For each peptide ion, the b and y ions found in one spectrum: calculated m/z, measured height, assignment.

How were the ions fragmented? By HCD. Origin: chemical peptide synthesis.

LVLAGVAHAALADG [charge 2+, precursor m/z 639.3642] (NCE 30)
191.066 799 y2
213.160 310 b2
262.103 370 y3
326.244 789 b3
375.187 80 y4
397.281 140 b4
416.756 70 b9^2
452.274 130 b10^2
454.302 70 b5
517.262 90 y6
654.321 220 y7
725.358 250 y8
761.467 120 b8
824.426 130 y9
832.504 200 b9
881.448 689 y10
903.541 699 b10
952.485 999 y11
1016.625 490 b11
1087.662 250 b12
1164.637 60 y13

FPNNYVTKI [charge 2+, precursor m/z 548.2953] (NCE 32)
132.102 100 y1
245.128 130 b2
260.197 290 y2
359.171 40 b3
361.245 230 y3
460.313 130 y4
473.214 80 b4
474.761 999 y8^2
623.376 100 y5
636.278 170 b5
735.346 130 b6
737.419 120 y6
851.462 360 y7
948.515 260 y8
964.489 30 b8

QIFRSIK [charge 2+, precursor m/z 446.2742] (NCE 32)
147.113 500 y1
242.150 50 b2
260.197 50 y2
316.679 60 b5^2
325.703 50 y5^2
347.229 70 y3
373.221 360 b6^2
382.245 30 y6^2
503.330 110 y4
545.319 30 b4
632.352 170 b5
650.398 999 y5
745.436 180 b6
763.482 190 y6

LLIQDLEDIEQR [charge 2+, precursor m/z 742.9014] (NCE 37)
175.119 230 y1
227.175 999 b2
303.178 500 y2
340.259 50 b3
432.220 170 y3
545.304 559 y4
583.345 20 b5
660.331 300 y5
789.374 260 y6
902.458 410 y7
1017.485 519 y8
1145.543 300 y9
1258.627 190 y10
1371.711 20 y11

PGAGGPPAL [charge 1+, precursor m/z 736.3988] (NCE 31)
155.081 30 b2
283.140 30 b4
300.192 70 y3
340.162 120 b5
397.245 999 y4
437.214 200 b6
454.266 80 y5
511.287 40 y6
534.267 40 b7
605.304 200 b8
639.346 30 y8

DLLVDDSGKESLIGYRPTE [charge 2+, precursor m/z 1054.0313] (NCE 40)
148.060 10 y1
229.118 999 b2
249.108 30 y2
342.202 310 b3
346.161 150 y3
441.271 20 b4
502.262 70 y4
556.298 10 b5
665.325 50 y5
722.347 300 y6
833.900 20 y15^2
835.431 180 y7
883.434 10 y16^2
948.515 90 y8
1035.547 310 y9
1164.589 200 y10
1292.684 40 y11
1349.706 90 y12
1436.738 80 y13
1551.765 20 y14
1666.792 10 y15